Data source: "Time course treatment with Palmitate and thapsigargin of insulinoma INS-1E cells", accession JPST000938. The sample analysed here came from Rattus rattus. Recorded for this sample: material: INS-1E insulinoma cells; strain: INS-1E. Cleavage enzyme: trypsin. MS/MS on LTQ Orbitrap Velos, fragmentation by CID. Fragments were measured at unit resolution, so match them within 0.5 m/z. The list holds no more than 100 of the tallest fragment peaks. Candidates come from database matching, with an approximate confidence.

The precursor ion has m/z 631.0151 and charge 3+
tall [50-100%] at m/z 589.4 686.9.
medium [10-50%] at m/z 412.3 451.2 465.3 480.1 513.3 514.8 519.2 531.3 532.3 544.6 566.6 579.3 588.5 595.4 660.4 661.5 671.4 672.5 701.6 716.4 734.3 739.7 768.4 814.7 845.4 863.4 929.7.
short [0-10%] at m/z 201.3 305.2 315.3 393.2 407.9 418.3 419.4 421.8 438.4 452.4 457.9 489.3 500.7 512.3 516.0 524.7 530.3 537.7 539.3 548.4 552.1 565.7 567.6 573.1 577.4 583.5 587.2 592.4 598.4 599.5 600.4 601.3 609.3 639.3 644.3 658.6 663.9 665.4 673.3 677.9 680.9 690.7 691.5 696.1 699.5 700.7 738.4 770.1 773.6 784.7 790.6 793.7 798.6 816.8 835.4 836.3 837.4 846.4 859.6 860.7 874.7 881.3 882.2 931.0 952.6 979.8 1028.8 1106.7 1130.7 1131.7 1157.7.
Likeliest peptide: [+304.2054]-LLGILDVENTP[+15.9949]C[+57.0215]AR (70%)
Observed mass: 1890.023 Da
Annotated peaks: {"519.2": "y4", "734.3": "y6 +NT", "863.4": "y7 +E", "539.3": "y9(2+) +DV", "680.9": "y12(2+) +GIL", "418.3": "b1 +[+304.2054]-L", "531.3": "b2 +L", "588.5": "b3 +G", "701.6": "b4 +I", "814.7": "b5 +L", "929.7": "b6 +D", "1028.8": "b7 +V", "514.8": "b7(2+)", "1157.7": "b8 +E", "579.3": "b8(2+)", "686.9": "b10(2+) +NT", "716.4": "y6-H2O", "845.4": "y7-H2O", "532.3": "b2+i", "846.4": "y7-H2O+i"}